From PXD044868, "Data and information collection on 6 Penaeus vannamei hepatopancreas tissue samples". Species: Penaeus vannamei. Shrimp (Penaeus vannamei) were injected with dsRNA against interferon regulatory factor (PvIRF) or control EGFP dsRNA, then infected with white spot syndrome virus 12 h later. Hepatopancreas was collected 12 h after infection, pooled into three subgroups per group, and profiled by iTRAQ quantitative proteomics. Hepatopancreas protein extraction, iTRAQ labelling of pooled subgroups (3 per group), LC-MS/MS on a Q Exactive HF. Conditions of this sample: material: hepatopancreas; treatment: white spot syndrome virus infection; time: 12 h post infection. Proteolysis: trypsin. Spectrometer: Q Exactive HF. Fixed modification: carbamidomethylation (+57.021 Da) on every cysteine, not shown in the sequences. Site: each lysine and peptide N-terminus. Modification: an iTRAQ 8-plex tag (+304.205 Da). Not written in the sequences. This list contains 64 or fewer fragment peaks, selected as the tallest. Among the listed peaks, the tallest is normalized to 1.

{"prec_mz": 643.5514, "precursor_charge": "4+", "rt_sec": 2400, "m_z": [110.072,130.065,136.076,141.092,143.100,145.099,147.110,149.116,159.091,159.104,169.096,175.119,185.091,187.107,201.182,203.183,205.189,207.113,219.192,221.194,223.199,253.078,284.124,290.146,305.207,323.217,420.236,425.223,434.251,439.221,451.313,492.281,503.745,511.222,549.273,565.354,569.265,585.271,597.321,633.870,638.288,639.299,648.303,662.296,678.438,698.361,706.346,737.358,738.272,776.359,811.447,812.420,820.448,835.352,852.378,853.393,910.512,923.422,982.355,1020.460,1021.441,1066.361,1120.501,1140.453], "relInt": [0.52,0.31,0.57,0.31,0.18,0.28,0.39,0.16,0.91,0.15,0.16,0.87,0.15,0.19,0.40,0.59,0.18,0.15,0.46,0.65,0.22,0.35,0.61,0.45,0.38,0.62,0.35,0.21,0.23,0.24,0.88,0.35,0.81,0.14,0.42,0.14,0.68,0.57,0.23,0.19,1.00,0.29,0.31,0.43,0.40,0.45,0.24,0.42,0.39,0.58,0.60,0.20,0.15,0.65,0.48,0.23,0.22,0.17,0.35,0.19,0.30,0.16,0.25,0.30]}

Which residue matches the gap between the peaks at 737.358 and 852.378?
It works out to 115.020, which fits aspartate (D) (residue mass 115.027).

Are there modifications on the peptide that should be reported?
No, nothing to report.

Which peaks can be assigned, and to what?
638.288 -> y5 | 159.091 -> imm W | 175.119 -> y1 | 503.745 -> b7^2 | 569.265 -> b8^2 | 835.352 -> y7-NH3 | 284.124 -> int. DPA | 776.359 -> b11^2 | 136.076 -> imm Y | 110.072 -> imm H | 852.378 -> y7 | 662.296 -> b9^2 | 737.358 -> y6 | 639.299 -> p-NH3^4 | 439.221 -> b6^2 | 1020.460 -> y9 | 923.422 -> y8

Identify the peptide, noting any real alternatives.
{"YSAGGHEMWLDPADVGENYR": "99%"}

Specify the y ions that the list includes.
y1, y5, y6, y7, y8 and y9.

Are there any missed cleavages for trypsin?
Zero.

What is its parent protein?
MAM domain-containing protein (C7M84_021446, A0A423S9J4), residues 437 to 456.